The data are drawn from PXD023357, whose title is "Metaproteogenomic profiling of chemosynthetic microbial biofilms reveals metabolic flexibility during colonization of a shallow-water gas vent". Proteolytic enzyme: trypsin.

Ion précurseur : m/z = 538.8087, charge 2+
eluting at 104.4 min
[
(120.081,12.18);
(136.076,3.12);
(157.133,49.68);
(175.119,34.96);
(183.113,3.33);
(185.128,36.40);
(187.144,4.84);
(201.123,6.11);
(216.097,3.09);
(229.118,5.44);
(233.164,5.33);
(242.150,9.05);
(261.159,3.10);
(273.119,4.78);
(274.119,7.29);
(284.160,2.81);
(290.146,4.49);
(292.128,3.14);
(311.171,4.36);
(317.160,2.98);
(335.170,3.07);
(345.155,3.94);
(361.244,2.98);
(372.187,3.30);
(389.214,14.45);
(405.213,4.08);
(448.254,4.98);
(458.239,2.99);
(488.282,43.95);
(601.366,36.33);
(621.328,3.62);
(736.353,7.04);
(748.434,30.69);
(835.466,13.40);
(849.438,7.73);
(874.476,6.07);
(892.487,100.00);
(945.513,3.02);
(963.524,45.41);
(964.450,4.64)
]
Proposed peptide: LAGSFIVVDR (almost certain, 99%)
PTMs: none; Calculated mass: 1075.6026 Da; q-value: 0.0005; Stretches of unproven order: none
Fragment matches: 175.119 y1, 290.146 y2, 389.214 y3, 488.282 y4, 601.366 y5, 748.434 y6, 835.466 y7, 892.487 y8, 963.524 y9, 185.128 b2, 242.150 b3, 273.119 y2-NH3, 372.187 y3-NH3, 874.476 y8-H2O, 945.513 y9-H2O, 311.171 b4-H2O, 458.239 b5-H2O, 157.133 a2, 216.097 int. AGS, 233.164 int. FI-CO, 261.159 int. FI, 274.119 int. GSF-H2O, 292.128 int. GSF, 405.213 int. GSFI, 120.081 imm F